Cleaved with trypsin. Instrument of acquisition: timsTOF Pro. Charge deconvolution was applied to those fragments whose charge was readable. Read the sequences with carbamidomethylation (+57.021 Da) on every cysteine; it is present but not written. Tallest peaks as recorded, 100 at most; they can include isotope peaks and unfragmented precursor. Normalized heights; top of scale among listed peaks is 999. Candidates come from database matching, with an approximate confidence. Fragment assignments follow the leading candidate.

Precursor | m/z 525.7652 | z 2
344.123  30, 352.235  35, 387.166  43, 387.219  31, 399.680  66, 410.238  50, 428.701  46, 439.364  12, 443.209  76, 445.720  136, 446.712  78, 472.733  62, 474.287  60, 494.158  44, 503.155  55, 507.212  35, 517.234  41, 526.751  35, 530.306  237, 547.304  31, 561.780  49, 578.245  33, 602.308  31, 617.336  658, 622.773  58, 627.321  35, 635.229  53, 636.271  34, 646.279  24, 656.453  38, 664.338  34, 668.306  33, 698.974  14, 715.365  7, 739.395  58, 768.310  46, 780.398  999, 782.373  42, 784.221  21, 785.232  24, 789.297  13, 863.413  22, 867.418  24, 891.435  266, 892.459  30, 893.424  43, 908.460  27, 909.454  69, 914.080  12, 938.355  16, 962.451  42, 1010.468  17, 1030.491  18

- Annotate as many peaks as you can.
  y5 530.306 | y6 +S 617.336 | y7 +Y 780.398 | y8 +Q 908.460 | b6 578.245 | y8-NH3 891.435 | y8-H2O^2+ 445.720 | y9-NH3 962.451

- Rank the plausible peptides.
  AAQYSGAQVR (99%)

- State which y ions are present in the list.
  y5, y6, y7 and y8.

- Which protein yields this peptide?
  Elongation factor 1-gamma (Eef1g, Q9D8N0), residues 21 to 30.